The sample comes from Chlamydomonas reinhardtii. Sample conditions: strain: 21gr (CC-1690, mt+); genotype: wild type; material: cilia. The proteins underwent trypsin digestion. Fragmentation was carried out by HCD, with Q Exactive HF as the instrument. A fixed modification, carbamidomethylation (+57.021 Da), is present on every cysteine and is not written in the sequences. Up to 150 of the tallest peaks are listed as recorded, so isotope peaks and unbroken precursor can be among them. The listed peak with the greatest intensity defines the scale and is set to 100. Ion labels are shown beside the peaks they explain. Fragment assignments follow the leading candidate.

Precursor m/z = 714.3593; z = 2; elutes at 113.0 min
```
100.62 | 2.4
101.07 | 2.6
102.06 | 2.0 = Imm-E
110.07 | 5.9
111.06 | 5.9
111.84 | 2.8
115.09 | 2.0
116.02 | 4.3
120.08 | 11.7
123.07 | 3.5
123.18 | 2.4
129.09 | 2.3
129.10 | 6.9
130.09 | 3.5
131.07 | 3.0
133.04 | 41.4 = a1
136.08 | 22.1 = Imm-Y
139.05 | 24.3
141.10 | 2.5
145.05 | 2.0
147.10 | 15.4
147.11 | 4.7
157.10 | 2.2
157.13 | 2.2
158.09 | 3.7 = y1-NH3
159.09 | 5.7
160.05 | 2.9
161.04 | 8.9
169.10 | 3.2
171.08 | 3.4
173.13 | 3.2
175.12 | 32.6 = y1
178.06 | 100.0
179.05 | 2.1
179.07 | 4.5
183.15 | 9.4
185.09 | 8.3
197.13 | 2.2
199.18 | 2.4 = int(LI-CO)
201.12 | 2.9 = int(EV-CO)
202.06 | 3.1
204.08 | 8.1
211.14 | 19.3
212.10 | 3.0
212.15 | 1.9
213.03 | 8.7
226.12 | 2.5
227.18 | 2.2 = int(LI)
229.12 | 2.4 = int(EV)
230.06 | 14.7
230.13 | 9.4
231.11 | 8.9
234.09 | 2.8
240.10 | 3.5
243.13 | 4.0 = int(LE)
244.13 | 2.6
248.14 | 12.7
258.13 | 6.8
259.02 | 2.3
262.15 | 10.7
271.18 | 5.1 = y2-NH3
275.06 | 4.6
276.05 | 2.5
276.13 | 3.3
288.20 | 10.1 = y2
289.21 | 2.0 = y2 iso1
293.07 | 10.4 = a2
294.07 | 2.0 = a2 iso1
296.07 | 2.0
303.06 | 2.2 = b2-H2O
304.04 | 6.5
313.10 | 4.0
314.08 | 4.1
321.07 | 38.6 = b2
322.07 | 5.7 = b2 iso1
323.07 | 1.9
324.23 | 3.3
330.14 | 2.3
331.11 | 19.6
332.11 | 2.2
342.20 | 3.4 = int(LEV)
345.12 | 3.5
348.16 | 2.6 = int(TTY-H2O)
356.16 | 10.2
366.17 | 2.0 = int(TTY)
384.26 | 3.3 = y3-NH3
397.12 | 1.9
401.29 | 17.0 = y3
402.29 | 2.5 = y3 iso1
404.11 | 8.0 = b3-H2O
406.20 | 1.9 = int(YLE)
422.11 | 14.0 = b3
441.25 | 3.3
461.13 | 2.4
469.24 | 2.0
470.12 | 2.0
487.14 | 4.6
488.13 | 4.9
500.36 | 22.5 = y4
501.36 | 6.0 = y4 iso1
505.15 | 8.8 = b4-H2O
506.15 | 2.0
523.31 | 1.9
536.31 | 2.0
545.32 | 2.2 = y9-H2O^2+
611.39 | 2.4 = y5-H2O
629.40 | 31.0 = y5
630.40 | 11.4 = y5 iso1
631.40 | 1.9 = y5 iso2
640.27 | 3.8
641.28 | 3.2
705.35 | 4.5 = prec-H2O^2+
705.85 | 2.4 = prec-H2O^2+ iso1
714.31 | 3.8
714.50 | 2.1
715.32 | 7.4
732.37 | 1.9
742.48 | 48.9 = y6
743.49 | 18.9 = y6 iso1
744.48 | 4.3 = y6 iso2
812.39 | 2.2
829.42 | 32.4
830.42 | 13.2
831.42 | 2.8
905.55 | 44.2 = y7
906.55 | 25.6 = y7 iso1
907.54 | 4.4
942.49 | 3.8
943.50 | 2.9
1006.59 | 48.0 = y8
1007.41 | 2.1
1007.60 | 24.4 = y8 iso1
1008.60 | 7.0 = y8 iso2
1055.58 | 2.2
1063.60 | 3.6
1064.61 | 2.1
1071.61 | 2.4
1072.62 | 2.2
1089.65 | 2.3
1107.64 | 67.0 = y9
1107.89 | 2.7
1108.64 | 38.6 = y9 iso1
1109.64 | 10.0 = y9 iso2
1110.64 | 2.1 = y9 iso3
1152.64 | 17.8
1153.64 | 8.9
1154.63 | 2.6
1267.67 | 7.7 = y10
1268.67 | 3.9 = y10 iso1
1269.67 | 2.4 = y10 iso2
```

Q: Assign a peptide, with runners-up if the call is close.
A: {"CCTTYLEVLIR": "very strong, 99%"}

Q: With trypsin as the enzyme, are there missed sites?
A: No missed sites.